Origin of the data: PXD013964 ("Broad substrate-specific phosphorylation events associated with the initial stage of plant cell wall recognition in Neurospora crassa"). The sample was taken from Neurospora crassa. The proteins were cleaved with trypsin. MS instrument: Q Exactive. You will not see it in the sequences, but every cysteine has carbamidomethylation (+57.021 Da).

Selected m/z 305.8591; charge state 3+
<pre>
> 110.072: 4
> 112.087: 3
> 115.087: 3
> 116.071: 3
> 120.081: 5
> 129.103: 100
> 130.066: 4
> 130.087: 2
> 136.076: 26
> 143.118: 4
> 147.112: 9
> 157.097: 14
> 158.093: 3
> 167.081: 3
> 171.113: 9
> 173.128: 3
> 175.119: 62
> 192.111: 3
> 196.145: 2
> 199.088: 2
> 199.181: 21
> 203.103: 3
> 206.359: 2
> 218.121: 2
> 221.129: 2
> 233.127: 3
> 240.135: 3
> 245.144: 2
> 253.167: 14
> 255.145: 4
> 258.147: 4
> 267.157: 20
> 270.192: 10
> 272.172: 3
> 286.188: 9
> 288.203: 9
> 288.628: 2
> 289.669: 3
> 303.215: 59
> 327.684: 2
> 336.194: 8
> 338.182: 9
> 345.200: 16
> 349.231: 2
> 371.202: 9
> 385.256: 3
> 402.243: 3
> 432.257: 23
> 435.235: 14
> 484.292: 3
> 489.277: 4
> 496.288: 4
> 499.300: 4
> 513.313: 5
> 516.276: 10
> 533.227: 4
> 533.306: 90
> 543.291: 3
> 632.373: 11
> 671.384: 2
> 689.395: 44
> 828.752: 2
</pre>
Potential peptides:
1. LLGVTEKR - 99%
Modifications: none; Cleavages seen: 6 of 7; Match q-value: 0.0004; From protein: Eukaryotic translation initiation factor 3 subunit I (tif-34, Q7RXH4); Location: 108-115; Species: Neurospora crassa; Residues the ladder does not order: none
Peak labels: 112.087 -> R-NH3 immonium, 129.103 -> int GV-CO, 143.118 -> int LG-CO, 157.097 -> int GV, 158.093 -> y1-NH3, 171.113 -> int LG, 175.119 -> y1, 199.181 -> a2, 258.147 -> y4-H2O²⁺, 267.157 -> y4²⁺, 286.188 -> y2-NH3, 303.215 -> y2, 336.194 -> y6-H2O²⁺, 345.200 -> y6²⁺, 432.257 -> y3, 516.276 -> y4-NH3, 533.306 -> y4, 632.373 -> y5, 671.384 -> y6-H2O, 689.395 -> y6